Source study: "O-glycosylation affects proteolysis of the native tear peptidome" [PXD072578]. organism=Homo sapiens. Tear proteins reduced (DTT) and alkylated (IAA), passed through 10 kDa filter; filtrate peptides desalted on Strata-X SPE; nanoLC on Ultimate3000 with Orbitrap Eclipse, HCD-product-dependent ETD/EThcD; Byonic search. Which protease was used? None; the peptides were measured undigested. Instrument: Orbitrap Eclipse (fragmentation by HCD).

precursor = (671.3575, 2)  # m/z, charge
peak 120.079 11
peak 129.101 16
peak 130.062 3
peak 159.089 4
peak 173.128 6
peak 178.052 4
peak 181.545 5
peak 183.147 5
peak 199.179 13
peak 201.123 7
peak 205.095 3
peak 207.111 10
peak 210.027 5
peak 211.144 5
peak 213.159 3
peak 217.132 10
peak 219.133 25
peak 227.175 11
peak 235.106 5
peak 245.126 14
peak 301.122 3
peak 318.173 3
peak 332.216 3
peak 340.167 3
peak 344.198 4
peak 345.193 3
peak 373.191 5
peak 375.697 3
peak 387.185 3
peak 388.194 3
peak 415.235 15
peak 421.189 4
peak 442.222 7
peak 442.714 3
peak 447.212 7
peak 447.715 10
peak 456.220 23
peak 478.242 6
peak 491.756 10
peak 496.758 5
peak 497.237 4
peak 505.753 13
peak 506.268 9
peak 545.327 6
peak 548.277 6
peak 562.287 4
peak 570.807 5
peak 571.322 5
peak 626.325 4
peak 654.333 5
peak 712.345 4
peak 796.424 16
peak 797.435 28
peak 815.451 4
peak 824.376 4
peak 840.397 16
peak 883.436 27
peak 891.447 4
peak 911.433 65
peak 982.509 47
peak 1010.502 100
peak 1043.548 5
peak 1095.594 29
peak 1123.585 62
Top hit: SFSRFSQAVILS (almost certain, 99%)
Modified residues: none; Elemental formula: C61H96N16O18; Monoisotopic mass: 1340.7089 Da; Intensity explained: 64%; Cleavages seen: 6 of 11; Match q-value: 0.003; Observed mass: 1340.700 Da; Residues the ladder does not order: S1-F2, S3-R4, F5-Q7, L11-S12
What each peak is:
Imm-F	120.079
internal IL-CO	199.179
y2-H2O	201.123
a2	207.111
internal VI	213.159
y2	219.133
internal IL	227.175
b2	235.106
y3	332.216
b8-H2O^2	447.212
b8^2	456.220
b4	478.242
b9-NH3^2	497.237
b9^2	505.753
b7	840.397
a8	883.436
b8	911.433
a9	982.509
b9	1010.502
a10	1095.594
b10	1123.585